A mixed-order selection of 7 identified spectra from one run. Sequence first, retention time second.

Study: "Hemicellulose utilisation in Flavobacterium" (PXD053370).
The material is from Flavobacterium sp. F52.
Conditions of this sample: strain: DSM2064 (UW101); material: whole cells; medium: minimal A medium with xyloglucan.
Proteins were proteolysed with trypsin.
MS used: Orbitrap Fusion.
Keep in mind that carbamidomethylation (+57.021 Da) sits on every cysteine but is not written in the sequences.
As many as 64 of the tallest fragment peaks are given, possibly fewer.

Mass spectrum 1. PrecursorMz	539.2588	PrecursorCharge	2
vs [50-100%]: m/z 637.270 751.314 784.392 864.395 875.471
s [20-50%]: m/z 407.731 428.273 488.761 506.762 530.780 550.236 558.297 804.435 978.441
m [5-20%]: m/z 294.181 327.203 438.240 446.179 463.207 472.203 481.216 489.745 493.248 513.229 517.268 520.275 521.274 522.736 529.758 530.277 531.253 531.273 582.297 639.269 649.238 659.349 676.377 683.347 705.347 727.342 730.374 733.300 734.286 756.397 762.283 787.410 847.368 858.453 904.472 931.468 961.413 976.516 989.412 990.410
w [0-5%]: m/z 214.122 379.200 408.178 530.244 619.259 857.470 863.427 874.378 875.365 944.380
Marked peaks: b3 327.20 | y3-NH3 446.18 | y3 463.21 | y8-NH3++ 481.22 | y4 550.24 | y5-H2O 619.26 | y5 637.27 | y6-H2O 733.30 | y6-NH3 734.29 | y6 751.31 | y7-NH3 847.37 | y7 864.40 | y8-NH3 961.41 | y8 978.44
Peptide: VNLNSSCQR
Confidence: 0.99
Alternative assignments: none close
tR = 12.3 min

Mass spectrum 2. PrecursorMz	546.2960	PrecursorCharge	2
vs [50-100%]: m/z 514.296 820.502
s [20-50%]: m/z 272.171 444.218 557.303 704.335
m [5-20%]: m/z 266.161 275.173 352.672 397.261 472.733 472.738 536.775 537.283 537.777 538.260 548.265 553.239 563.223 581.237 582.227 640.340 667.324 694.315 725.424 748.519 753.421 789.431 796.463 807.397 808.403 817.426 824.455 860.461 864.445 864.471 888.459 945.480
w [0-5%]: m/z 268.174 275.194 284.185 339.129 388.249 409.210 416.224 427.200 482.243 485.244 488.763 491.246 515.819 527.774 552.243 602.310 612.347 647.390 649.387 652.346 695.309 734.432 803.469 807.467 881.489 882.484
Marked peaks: y3 275.17 | b6++ 352.67 | y4 388.25 | b7++ 409.21 | a4 416.22 | b4 444.22 | parent-CH4SO++ 514.30 | parent-H2O++ 537.28 | parent-NH3++ 537.78 | b5 557.30 | b6-CH4SO 640.34 | b6 704.34 | b7-CH4SO 753.42 | a7 789.43 | b7 817.43 | b8-CH4SO 824.46 | a8 860.46 | y8 864.45 | b8 888.46 | b9 945.48
Peptide: RATDLM[Oxidation]LAGK
Confidence: 0.99
Alternative assignments: none close
tR = 15.3 min

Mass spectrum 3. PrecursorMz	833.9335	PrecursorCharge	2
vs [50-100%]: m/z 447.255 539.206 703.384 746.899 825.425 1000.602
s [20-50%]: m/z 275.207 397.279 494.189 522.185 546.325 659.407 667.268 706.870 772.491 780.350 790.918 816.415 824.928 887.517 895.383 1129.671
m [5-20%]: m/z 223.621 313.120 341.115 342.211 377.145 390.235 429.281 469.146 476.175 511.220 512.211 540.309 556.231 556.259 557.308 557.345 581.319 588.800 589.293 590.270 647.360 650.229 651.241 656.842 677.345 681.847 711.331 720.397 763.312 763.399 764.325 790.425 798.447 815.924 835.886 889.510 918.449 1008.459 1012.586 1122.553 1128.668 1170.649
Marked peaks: y2 275.21 | y3 390.24 | y4 447.26 | b5-NH3 522.19 | b5 539.21 | y5 546.33 | y6 659.41 | b6 667.27 | y12++ 703.38 | y13++ 746.90 | y7 772.49 | b7 780.35 | y14++ 790.43 | parent-H2O++ 824.93 | parent-NH3++ 825.43 | y8 887.52 | b8 895.38 | y9 1000.60 | b9 1008.46 | y10 1128.67
Peptide: SSSNYQIDLLVGDKK
Confidence: 0.99
Alternative assignments: none close
tR = 30.3 min

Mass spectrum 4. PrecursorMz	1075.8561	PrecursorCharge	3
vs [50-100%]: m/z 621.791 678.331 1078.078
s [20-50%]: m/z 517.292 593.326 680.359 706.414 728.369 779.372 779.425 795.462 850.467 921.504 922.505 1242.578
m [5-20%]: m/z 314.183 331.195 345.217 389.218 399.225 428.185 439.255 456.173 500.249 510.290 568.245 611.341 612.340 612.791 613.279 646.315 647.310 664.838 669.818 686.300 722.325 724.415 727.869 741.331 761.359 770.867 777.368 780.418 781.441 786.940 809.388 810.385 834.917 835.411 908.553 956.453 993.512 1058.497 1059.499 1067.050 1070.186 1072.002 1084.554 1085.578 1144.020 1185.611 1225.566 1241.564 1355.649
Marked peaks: y3 345.22 | b3 389.22 | int AIVD 399.23 | b4-NH3 500.25 | y5 517.29 | b5 646.32 | y6 680.36 | y14-NH3++ 770.87 | y14++ 779.37 | y7 779.43 | b6 809.39 | y8 850.47 | y9 921.50 | b7 956.45 | parent-NH3+++ 1070.19 | y10 1084.55 | y11 1185.61 | b10-NH3 1225.57 | b10 1242.58 | b11 1355.65
Peptide: QIFQEYFTNAIVDVQEDTYAAVYATTPK
Confidence: 0.99
Alternative assignments: none close
tR = 47.2 min

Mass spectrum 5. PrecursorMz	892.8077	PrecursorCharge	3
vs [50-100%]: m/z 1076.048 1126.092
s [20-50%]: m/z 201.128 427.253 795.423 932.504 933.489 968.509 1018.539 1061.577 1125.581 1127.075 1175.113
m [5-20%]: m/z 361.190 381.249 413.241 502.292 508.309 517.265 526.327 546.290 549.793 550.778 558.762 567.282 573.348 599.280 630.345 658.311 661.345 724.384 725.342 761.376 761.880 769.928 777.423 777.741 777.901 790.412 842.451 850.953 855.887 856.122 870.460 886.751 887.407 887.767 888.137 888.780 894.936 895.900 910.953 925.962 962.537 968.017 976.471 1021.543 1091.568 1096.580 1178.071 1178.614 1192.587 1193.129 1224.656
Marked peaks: int VVVD 413.24 | b4 427.25 | b5-H2O 508.31 | y5 517.27 | b5 526.33 | y6 630.35 | b7-H2O 724.38 | y14++ 777.42 | b8-H2O 795.42 | y15-NH3++ 842.45 | y15++ 850.95 | b16++ 910.95 | y16++ 932.50 | y17++ 968.02 | y18++ 1018.54 | y19++ 1076.05 | y20++ 1125.58 | y20++ isotope 1126.09 | y21++ 1175.11 | y22++ 1224.66
Peptide: EVVVVDTAYFRPTEVDLLIGDPTK
Confidence: 0.99
Alternative assignments: none close
tR = 42.6 min

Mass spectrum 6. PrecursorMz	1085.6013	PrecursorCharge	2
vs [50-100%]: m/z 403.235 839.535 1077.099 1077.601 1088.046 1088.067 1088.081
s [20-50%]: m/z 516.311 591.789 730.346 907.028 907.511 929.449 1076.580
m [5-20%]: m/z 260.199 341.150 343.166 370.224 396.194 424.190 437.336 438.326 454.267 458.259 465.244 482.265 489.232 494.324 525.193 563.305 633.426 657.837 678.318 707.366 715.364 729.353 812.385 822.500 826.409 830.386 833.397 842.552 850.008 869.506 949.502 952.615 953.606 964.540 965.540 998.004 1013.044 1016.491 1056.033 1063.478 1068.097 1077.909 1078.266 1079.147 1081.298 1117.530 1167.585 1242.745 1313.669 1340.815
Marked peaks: y4 403.24 | int KETV 458.26 | y5 516.31 | b13-NH3++ 657.84 | b7 729.35 | b8-H2O 812.39 | y8-NH3 822.50 | b8 830.39 | y8 839.54 | y16++ 850.01 | y17-H2O++ 869.51 | y18++ 907.03 | b9 929.45 | y9 952.62 | y19++ 964.54 | b10 1016.49 | parent-H2O++ 1076.58 | parent-NH3++ 1077.10 | parent-NH3++ isotope 1077.60 | b11 1117.53 | b13-H2O 1313.67 | y13 1340.82
Peptide: EIDGGKETVSTTLPLIIGAQK
Confidence: 0.99
Alternative assignments: none close
tR = 38.6 min

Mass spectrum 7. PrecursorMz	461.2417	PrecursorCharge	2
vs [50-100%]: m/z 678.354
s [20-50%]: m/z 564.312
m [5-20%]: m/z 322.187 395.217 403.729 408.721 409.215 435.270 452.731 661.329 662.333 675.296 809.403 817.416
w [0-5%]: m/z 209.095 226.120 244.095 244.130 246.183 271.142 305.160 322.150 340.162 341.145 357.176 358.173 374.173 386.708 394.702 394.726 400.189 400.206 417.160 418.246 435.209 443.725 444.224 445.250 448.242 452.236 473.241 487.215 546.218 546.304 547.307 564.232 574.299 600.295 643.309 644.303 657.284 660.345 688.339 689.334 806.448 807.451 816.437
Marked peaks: b2-H2O 226.12 | b2 244.13 | y2-NH3 305.16 | y2 322.19 | b3-H2O 340.16 | b3-NH3 341.15 | int NEL 357.18 | b3 358.17 | y6-H2O++ 394.73 | y6-NH3++ 395.22 | y6++ 403.73 | y3-NH3 418.25 | y3 435.27 | parent-H2O++ 452.24 | parent-NH3++ 452.73 | b4 487.22 | y4-H2O 546.30 | y4 564.31 | b5 600.30 | y5-H2O 660.35 | y5-NH3 661.33 | y5 678.35 | y6 806.45
Peptide: DKNELFR
Confidence: 0.99
Alternative assignments: none close
tR = 16.5 min